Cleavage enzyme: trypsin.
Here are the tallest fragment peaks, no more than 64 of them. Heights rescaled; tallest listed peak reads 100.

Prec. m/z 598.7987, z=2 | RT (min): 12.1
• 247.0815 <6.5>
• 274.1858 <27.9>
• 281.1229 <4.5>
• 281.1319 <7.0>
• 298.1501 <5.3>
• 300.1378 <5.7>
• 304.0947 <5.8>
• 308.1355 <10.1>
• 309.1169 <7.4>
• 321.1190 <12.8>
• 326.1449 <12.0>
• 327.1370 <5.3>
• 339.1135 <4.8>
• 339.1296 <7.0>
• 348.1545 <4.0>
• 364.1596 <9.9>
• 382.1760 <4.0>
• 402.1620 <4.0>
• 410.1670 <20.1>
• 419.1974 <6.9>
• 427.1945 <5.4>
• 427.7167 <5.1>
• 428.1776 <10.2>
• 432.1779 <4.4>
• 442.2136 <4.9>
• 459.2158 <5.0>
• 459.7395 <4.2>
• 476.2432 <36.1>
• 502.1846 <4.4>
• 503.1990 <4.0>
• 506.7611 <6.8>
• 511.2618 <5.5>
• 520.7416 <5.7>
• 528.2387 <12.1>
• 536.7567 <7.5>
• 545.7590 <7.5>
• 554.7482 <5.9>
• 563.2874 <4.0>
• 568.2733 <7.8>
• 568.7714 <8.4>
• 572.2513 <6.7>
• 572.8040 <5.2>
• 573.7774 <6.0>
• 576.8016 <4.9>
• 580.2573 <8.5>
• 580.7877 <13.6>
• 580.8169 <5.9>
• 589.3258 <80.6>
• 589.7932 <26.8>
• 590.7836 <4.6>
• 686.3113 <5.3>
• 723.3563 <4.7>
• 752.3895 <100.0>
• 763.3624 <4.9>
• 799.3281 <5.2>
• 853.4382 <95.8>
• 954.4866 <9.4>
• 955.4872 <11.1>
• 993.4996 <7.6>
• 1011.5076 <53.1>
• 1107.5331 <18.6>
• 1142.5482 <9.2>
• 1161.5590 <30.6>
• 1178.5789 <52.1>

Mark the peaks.
- y2, 274.1858
- y4, 476.2432
- y5, 589.3258
- y6, 752.3895
- y7, 853.4382
- y8, 954.4866
- y9, 1011.5076
- y4-NH3, 459.2158
- y9-H2O, 993.4996
- y10-H2O, 1107.5331
- b4-H2O, 326.1449
- b5-H2O, 427.1945
- b5-NH3, 428.1776
- parent-H2O 2+, 589.7932
- y8 isotope, 955.4872

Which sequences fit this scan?
1) ANGTTYLSDVR, 99%

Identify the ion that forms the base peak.
At m/z 752.3895 the ion is y6, which denotes the last 6 residues (YLSDVR), charge 1+.

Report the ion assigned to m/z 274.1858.
At m/z 274.1858 the ion is y2, which denotes the last 2 residues (VR), charge 1+.

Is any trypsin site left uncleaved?
It has none.

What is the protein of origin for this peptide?
Probable glucose transporter HXT5 (HXT5, P38695), residues 125 to 135.